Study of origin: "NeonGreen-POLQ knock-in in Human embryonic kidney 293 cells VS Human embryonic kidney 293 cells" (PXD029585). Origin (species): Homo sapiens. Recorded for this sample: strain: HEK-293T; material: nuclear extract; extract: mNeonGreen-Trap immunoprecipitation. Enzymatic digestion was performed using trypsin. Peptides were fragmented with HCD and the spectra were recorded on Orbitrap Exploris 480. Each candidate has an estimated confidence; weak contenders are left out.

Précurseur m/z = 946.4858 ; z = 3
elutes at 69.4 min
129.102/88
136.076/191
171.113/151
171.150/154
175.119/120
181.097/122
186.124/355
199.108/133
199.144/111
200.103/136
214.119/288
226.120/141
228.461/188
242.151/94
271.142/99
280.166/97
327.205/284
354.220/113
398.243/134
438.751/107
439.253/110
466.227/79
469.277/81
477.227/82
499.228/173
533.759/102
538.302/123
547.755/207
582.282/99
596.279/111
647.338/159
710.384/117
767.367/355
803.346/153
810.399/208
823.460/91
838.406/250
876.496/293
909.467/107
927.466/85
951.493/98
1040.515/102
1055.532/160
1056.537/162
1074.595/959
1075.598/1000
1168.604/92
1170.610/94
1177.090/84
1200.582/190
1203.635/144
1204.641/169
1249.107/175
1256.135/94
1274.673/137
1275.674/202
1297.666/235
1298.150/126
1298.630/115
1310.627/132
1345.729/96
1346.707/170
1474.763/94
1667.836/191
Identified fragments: 767.367 = y7+, 186.124 = a2+, 214.119 = b2+, 327.205 = b3+, 838.406 = y8+, 1667.836 = y17+, 1310.627 = y14+, 175.119 = y1+, 582.282 = b7-NH3+, 951.493 = y9+, 1170.610 = b13+, 1256.135 = y27++, 1177.090 = y25++
Rank 1: NVLSAGGSGEVKAPFLGSGGTIAPSSFSSR (fairly high)
PTMs: none
Elemental formula: C123H197N35O42
Precursor error: +0.0 ppm
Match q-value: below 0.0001
Taxon: Homo sapiens
Measured neutral mass: 2836.436 Da
Apparently also in the isolation window: VVQAASATLPTVPQKPSQNFQIQAAEPTPTQVYIR (4+), giving 199.144 = b2+, 469.277 = b5+, 876.496 = y7+, 1074.595 = y9+, 1203.635 = y10+, 1274.673 = y11+